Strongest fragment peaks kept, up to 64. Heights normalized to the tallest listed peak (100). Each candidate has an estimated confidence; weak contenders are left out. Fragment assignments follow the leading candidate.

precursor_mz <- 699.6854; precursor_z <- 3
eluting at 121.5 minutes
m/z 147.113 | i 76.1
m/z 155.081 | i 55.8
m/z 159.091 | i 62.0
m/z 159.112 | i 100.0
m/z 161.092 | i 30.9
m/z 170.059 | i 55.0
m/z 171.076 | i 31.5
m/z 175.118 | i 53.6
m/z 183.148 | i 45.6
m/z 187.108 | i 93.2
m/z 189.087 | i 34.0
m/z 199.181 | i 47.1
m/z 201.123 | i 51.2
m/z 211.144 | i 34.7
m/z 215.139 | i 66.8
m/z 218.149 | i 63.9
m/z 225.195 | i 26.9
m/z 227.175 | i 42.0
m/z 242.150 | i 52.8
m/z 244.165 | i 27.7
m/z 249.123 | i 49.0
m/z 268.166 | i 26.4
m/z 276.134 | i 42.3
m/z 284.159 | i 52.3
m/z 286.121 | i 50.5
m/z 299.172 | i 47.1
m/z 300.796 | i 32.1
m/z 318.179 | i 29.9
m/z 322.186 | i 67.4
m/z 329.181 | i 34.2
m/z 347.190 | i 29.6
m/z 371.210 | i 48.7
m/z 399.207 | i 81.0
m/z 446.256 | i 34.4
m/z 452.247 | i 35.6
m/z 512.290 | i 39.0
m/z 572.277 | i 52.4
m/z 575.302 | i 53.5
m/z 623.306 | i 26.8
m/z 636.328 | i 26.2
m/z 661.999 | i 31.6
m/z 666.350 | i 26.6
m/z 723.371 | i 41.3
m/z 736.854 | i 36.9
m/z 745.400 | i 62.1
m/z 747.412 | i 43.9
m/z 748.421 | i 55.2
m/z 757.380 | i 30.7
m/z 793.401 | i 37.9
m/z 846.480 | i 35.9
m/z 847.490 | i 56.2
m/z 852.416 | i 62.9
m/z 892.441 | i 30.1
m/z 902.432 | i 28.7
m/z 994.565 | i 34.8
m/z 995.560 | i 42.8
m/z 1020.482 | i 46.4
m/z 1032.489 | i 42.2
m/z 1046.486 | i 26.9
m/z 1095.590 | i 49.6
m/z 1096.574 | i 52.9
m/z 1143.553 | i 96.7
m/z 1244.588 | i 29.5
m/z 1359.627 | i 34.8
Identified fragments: 147.113: y(1), 218.149: y(2), 347.190: y(3), 446.256: y(4), 575.302: y(5), 745.400: y(7), 892.441: y(8), 187.108: b(2), 201.123: y(2)-NH3, 329.181: y(3)-H2O, 159.112: a(2), 299.172: internal-IQG, 318.179: internal-GLF
Candidate: SVIQGLFQQGM(ox)M(ox)GIEVEAK, strong
Modified residues: oxidation on M11 and oxidation on M12
Chemical formula: C90H149N23O30S2
Calculated mass: 2096.0282 Da
Precursor error: +2.9 ppm
Share of listed intensity explained: 24%
Bonds covered: 8 of 18
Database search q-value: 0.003
From protein: Short/branched chain specific acyl-CoA dehydrogenase, mitochondrial (Acadsb, P70584)
Protein positions: 92-110
Species: Rattus norvegicus
Measured neutral mass: 2096.034 Da
Residues the ladder does not order: S1-V2, I3-M11, G13-I14
Likely also present: IPGMLIIDTPGHESFSNLR (3+, m/z 699.70): 175.118: y(1), 211.144: b(2), 268.166: b(3), 399.207: b(4), 512.290: b(5), 852.416: y(7), 1143.553: y(10), 1359.627: y(12)

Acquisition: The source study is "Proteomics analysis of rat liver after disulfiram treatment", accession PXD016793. Organism(s): Rattus norvegicus. Proteolysis: trypsin. The mass spectrometer used was Q Exactive, with HCD as the fragmentation method.